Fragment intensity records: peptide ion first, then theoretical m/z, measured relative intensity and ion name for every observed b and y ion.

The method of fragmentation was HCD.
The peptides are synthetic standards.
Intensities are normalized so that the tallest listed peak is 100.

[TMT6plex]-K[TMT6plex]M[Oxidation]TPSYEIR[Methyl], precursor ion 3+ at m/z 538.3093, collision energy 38
mz=302.219 int=100 y2+
mz=189.135 int=49 y1+
mz=778.409 int=34 y6+
mz=656.355 int=24 b7++
mz=294.218 int=14 b1++
mz=510.302 int=8 b5++
mz=591.833 int=8 b6++
mz=418.259 int=7 b3++
mz=367.735 int=4 b2++
mz=389.708 int=4 y6++
mz=594.325 int=4 y4+
mz=712.897 int=3 b8++
mz=879.457 int=3 y7+
mz=587.428 int=2 b1+
mz=431.261 int=1 y3+

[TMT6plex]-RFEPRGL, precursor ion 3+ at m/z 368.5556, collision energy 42
mz=442.277 int=100 y4+
mz=331.695 int=97 b3++
mz=193.639 int=64 b1++
mz=132.102 int=29 y1+
mz=380.221 int=23 b4++
mz=267.173 int=15 b2++
mz=345.224 int=14 y3+
mz=189.123 int=11 y2+
mz=386.271 int=10 b1+
mz=718.388 int=10 y6+
mz=286.164 int=8 y5++
mz=571.320 int=4 y5+
mz=759.435 int=4 b4+
mz=221.642 int=3 y4++
mz=662.382 int=3 b3+
mz=533.340 int=2 b2+

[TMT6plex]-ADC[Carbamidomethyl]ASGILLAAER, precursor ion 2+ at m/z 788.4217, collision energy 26
mz=416.234 int=100 b2+
mz=1160.609 int=95 y11+
mz=175.119 int=61 y1+
mz=1401.724 int=48 b12+
mz=301.207 int=29 b1+
mz=1275.636 int=26 y12+
mz=904.440 int=25 b7+
mz=1201.645 int=22 b10+
mz=1017.524 int=20 b8+
mz=1130.608 int=20 b9+
mz=929.541 int=19 y9+
mz=734.334 int=9 b5+
mz=559.320 int=8 y5+
mz=576.265 int=8 b3+
mz=1272.682 int=7 b11+
mz=446.236 int=6 y4+
mz=647.302 int=6 b4+

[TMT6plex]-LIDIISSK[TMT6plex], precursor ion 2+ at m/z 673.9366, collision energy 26
mz=571.365 int=100 b3+
mz=776.508 int=68 y5+
mz=343.254 int=52 b1+
mz=550.340 int=41 y3+
mz=456.338 int=37 b2+
mz=663.424 int=32 y4+
mz=684.449 int=26 b4+
mz=891.535 int=25 y6+
mz=1004.619 int=24 y7+
mz=797.533 int=20 b5+
mz=463.308 int=15 y2+
mz=376.276 int=14 y1+
mz=884.565 int=7 b6+
mz=971.597 int=3 b7+

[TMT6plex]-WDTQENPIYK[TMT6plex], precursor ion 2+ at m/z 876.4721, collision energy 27
mz=531.276 int=100 b2+
mz=749.476 int=89 y4+
mz=376.276 int=77 y1+
mz=1003.468 int=69 b6+
mz=539.339 int=66 y2+
mz=863.519 int=57 y5+
mz=889.425 int=57 b5+
mz=1221.668 int=42 y8+
mz=416.250 int=38 b1+
mz=1213.605 int=28 b8+
mz=760.383 int=22 b4+
mz=992.561 int=21 y6+
mz=632.324 int=19 b3+
mz=1336.695 int=19 y9+
mz=1376.668 int=17 b9+
mz=1120.620 int=10 y7+
mz=1100.521 int=9 b7+
mz=652.423 int=6 y3+

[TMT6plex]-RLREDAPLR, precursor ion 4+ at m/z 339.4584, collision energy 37
mz=300.514 int=100 b5+++
mz=175.119 int=87 y1+
mz=288.203 int=53 y2+
mz=385.256 int=49 y3+
mz=456.293 int=40 y4+
mz=450.267 int=22 b5++
mz=262.171 int=16 b4+++
mz=193.132 int=11 y3++
mz=193.639 int=9 b1++
mz=219.157 int=9 b3+++
mz=328.232 int=6 b3++
mz=392.753 int=6 b4++
mz=485.785 int=4 b6++
mz=499.355 int=4 b2+
mz=571.320 int=4 y5+
mz=324.193 int=3 b6+++
mz=356.543 int=3 b7+++
mz=485.277 int=3 y8++
mz=286.159 int=2 y7+++
mz=700.362 int=2 y6+

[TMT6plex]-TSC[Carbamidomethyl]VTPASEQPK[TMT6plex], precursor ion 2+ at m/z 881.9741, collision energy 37
mz=473.328 int=100 y2+
mz=778.397 int=46 b5+
mz=985.552 int=35 y7+
mz=677.349 int=32 b4+
mz=578.281 int=30 b3+
mz=331.218 int=18 b1+
mz=601.387 int=13 y3+
mz=376.276 int=11 y1+
mz=1162.561 int=11 b9+
mz=1290.620 int=11 b10+
mz=817.462 int=10 y5+
mz=418.250 int=9 b2+
mz=1086.599 int=9 y8+
mz=946.487 int=7 b7+
mz=730.430 int=5 y4+
mz=1033.519 int=5 b8+
mz=888.499 int=3 y6+
mz=1185.668 int=2 y9+
mz=1345.698 int=2 y10+
mz=1432.730 int=2 y11+

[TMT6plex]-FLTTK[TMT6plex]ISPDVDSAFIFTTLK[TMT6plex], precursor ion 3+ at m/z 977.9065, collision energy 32
mz=838.524 int=100 y5+
mz=731.440 int=70 b9++
mz=991.056 int=62 b14++
mz=917.522 int=49 b13++
mz=625.400 int=43 b7++
mz=376.276 int=42 y1+
mz=691.455 int=38 y4+
mz=1047.598 int=32 b15++
mz=951.608 int=26 y6+
mz=581.884 int=25 b6++
mz=590.407 int=23 y3+
mz=882.003 int=23 b12++
mz=489.360 int=21 y2+
mz=780.974 int=18 b10++
mz=525.342 int=16 b5++
mz=377.239 int=13 b1+
mz=1098.676 int=12 y7+
mz=1121.132 int=10 b16++
mz=1256.745 int=10 y9+
mz=490.323 int=8 b2+
mz=1221.698 int=5 y18++
mz=1222.180 int=5 b18++
mz=1249.792 int=5 b7+
mz=1169.713 int=4 y8+
mz=1171.656 int=4 b17++
mz=1371.772 int=4 y10+
mz=1470.841 int=4 y11+
mz=1049.676 int=3 b5+
mz=841.964 int=2 y13++
mz=1120.651 int=2 y16++
mz=1278.240 int=2 y19++
mz=1682.920 int=2 y13+
mz=1171.175 int=1 y17++

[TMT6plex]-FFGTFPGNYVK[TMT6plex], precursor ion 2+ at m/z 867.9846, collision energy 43
mz=377.239 int=100 b1+
mz=376.276 int=89 y1+
mz=682.376 int=56 b4+
mz=581.328 int=45 b3+
mz=906.525 int=43 y6+
mz=524.307 int=36 b2+
mz=475.344 int=35 y2+
mz=829.445 int=24 b5+
mz=638.407 int=12 y3+
mz=752.450 int=8 y4+
mz=809.472 int=8 y5+
mz=1097.562 int=8 b8+
mz=1053.593 int=5 y7+
mz=983.519 int=3 b7+
mz=1154.641 int=2 y8+
mz=1211.662 int=2 y9+
mz=1260.625 int=2 b9+
mz=1359.693 int=2 b10+
mz=926.497 int=1 b6+

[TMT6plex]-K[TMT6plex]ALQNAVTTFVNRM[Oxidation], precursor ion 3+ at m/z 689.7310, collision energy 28
mz=592.382 int=100 b7++
mz=542.848 int=95 b6++
mz=884.429 int=43 y7+
mz=507.329 int=39 b5++
mz=450.308 int=35 b4++
mz=642.906 int=34 b8++
mz=386.278 int=22 b3++
mz=693.429 int=18 b9++
mz=783.382 int=16 y6+
mz=682.334 int=13 y5+
mz=816.498 int=13 b11++
mz=983.498 int=13 y8+
mz=166.053 int=12 y1+
mz=766.964 int=9 b10++
mz=329.736 int=8 b2++
mz=535.266 int=8 y4+
mz=294.218 int=5 b1++
mz=436.197 int=5 y3+
mz=1168.578 int=5 y10+
mz=771.549 int=4 b3+
mz=873.519 int=4 b12++
mz=1054.535 int=4 y9+
mz=1296.636 int=3 y11+